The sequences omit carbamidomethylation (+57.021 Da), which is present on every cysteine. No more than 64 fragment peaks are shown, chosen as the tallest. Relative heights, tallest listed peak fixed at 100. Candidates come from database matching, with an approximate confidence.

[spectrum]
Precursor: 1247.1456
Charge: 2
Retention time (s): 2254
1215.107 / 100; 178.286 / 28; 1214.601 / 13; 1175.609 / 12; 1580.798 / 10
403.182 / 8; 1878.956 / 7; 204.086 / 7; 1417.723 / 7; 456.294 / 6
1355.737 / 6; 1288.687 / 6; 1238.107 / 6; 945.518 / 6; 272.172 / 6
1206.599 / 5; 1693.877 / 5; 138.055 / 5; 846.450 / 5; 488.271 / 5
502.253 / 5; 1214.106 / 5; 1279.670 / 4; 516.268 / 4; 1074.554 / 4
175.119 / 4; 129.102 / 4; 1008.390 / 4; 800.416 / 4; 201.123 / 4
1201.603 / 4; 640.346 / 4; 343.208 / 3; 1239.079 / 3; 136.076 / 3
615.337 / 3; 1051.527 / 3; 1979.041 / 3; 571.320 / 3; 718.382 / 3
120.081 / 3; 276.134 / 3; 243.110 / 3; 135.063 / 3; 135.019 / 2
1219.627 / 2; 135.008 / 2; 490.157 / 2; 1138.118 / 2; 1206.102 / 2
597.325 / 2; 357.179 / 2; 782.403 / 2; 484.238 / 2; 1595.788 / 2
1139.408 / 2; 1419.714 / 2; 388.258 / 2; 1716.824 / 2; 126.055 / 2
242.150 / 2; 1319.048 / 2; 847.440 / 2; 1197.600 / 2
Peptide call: LSSDIVGQLYELTEVQFDLAPR
Reliability: 99%
Elemental formula: C112H177N27O37
Mass error: -1.3 ppm
Explained intensity: 34%
Bond coverage: 18 of 21
Source protein: FYVE and coiled-coil domain-containing protein 1 (Fyco1, Q8VDC1)
Position in protein: 146-167
Neutral mass: 2492.277 Da
Matched peaks: immonium F (120.081); immonium Y (136.076); y1 (175.119); b2 (201.123); y2 (272.172); y3 (343.208); internal-EVQ (357.179); b4 (403.182); y4 (456.294); a5 (488.271); b5 (516.268); y5 (571.320); b6-H2O (597.325); b6 (615.337); y6 (718.382); b8-H2O (782.403); b8 (800.416); y7 (846.450); y14²⁺ (847.440); y8 (945.518); y9 (1074.554); y10 (1175.609); y11 (1288.687); y12 (1417.723); y13 (1580.798); y14 (1693.877); y16 (1878.956)

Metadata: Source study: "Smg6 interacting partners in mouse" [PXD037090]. Biological source: Mus musculus. Conditions of this sample: material: chromatoid body from testis; genotype: control (Smg6 floxed, Ngn3-Cre negative); extract: DDX4 immunoprecipitation (chromatoid body isolation). Digestion of the proteins employed trypsin. Recorded with HCD fragmentation (instrument: LTQ Orbitrap Elite).